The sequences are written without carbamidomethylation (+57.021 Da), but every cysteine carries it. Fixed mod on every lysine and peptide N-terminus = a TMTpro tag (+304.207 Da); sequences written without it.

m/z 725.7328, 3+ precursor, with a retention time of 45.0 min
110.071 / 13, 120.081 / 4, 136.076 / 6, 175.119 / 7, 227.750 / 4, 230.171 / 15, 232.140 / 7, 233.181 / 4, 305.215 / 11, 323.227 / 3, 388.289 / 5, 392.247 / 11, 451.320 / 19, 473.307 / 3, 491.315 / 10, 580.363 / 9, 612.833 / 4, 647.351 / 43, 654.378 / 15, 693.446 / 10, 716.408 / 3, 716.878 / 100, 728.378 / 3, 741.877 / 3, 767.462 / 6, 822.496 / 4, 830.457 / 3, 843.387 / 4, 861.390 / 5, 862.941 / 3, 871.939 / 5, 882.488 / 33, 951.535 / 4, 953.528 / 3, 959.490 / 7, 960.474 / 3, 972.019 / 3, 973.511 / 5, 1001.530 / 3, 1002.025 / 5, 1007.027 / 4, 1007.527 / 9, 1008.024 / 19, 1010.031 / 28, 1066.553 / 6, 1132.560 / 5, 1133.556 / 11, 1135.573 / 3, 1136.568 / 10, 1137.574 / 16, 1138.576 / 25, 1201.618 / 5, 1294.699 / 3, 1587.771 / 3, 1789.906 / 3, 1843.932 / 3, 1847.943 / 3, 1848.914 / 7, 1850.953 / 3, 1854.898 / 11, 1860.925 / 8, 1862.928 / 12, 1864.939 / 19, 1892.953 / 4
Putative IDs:
* SVYIDARDEELEK	0.99
Mods: only the fixed ones | Calculated mass: 2174.1716 Da | Mass error: +2.3 ppm | Matched intensity: 32% | Bonds covered: 12 of 12 | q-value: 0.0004 | Protein: Zinc finger CCCH domain-containing protein 15 (ZC3H15, Q8WU90) | Protein positions: 135-147 | Protein's organism: Homo sapiens | Measured neutral mass: 2174.177 Da | Residues whose order the peaks leave open: none
Interpreted peaks:
| m/z | ion |
|---|---|
| 136.076 | immonium Y |
| 305.215 | cleaved tag |
| 392.247 | b(1) |
| 451.320 | y(1) |
| 473.307 | b(2)-H2O |
| 491.315 | b(2) |
| 580.363 | y(2) |
| 612.833 | b(8)²⁺ |
| 647.351 | y(8)²⁺ |
| 654.378 | b(3) |
| 693.446 | y(3) |
| 741.877 | b(10)²⁺ |
| 767.462 | b(4) |
| 822.496 | y(4) |
| 862.941 | b(12)²⁺ |
| 882.488 | b(5) |
| 951.535 | y(5) |
| 953.528 | b(6) |
| 1066.553 | y(6) |

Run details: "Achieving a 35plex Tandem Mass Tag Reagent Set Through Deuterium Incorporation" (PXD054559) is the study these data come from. organism=Homo sapiens. Sample conditions: material: cells. Proteins were cut into peptides with trypsin. Spectra were acquired by HCD fragmentation.